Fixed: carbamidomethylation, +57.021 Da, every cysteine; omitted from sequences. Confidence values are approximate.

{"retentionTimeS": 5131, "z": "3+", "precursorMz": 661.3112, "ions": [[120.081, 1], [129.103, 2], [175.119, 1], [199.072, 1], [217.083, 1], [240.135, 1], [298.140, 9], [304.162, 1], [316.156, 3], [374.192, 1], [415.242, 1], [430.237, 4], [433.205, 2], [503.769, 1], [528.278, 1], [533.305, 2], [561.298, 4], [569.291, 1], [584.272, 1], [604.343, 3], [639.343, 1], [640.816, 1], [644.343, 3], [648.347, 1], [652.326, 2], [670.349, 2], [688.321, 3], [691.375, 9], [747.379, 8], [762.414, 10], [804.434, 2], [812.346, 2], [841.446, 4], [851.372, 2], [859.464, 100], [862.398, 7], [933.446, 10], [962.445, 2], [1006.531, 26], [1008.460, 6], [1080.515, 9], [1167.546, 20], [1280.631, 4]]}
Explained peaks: {"F immonium": 120.081, "y1": 175.119, "b2-H2O": 240.135, "b3-NH3": 298.140, "y2": 304.162, "y5²⁺": 374.192, "y3": 433.205, "y4": 561.298, "y9²⁺": 584.272, "y10²⁺": 640.816, "y5": 747.379, "y6": 862.398, "y7": 933.446, "y8": 1080.515, "y9": 1167.546, "y10": 1280.631}
Ranking:
1. EKGEEEISFADWKEER (secure)
Chemical formula: C86H128N22O32
Calculated monoisotopic mass: 1980.9065 Da
Matched intensity: 29%
Bond coverage: 10 of 15
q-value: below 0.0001
Source protein: peptidylprolyl isomerase (BN1205_099250, B6K996)
Location: 242-257
Taxon: Toxoplasma gondii
Likely interfering peptide: DTVFPASASALSR/2 at m/z 661.35, with b2 217.083, y5 533.305, y6 604.343, y7 691.375, y8 762.414, y9 859.464, y10 1006.531

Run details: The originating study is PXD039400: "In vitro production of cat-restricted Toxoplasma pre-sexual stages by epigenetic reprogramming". Species in the dataset: Homo sapiens and Toxoplasma gondii RH. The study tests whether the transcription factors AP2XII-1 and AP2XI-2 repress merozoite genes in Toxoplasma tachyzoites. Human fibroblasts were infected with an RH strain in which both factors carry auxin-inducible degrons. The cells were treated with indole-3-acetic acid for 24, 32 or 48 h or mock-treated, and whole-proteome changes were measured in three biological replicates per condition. Recorded for this sample: strain: RH AP2XII-1 mAID / AP2XI-2 mAID; material: infected human foreskin fibroblast cells; genotype: AP2XII-1 and AP2XI-2 conditional double knockdown (auxin-inducible degron); treatment: indole-3-acetic acid (AP2 depletion); time: 48 h; medium: DMEM with 10% fetal bovine serum. Cleaved with trypsin. Measured on Q Exactive HF.